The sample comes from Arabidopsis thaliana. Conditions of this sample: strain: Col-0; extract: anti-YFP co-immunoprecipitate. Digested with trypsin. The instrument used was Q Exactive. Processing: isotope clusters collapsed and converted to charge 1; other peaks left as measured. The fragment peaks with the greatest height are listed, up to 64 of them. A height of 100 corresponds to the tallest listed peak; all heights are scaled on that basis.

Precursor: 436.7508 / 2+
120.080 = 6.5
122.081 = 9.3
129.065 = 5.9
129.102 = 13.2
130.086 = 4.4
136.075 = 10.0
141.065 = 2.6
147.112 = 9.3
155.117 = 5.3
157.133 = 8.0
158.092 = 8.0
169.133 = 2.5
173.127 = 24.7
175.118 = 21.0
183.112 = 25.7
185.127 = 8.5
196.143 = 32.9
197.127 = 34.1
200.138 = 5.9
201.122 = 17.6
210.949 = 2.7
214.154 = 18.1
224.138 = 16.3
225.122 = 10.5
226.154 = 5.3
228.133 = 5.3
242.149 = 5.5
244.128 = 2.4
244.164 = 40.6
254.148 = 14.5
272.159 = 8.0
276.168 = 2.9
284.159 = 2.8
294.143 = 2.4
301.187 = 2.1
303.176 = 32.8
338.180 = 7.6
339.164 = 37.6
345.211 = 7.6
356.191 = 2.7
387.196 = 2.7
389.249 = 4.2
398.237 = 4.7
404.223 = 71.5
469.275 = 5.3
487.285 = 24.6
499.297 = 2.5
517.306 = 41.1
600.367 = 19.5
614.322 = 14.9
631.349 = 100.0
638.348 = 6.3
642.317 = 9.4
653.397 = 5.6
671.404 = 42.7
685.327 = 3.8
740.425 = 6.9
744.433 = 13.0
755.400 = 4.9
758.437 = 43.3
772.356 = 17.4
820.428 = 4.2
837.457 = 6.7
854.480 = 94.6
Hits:
* QLNLTGAR [0.99]
Modifications: none; Calculated mass: 871.4876 Da; Mass error: -0.6 ppm; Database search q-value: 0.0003; Precursor neutral mass: 871.487 Da; Residues the ladder does not order: G6-A7
Annotated peaks: 158.092 [y1-NH3], 175.118 [y1], 214.154 [a2], 224.138 [b2-H2O], 225.122 [b2-NH3], 242.149 [b2], 254.148 [internal-LTG-H2O], 272.159 [internal-LTG], 303.176 [y3], 338.180 [b3-H2O], 339.164 [b3-NH3], 356.191 [b3], 387.196 [y4-NH3], 404.223 [y4], 469.275 [b4], 499.297 [y5-H2O], 517.306 [y5], 614.322 [y6-NH3], 631.349 [y6], 744.433 [y7]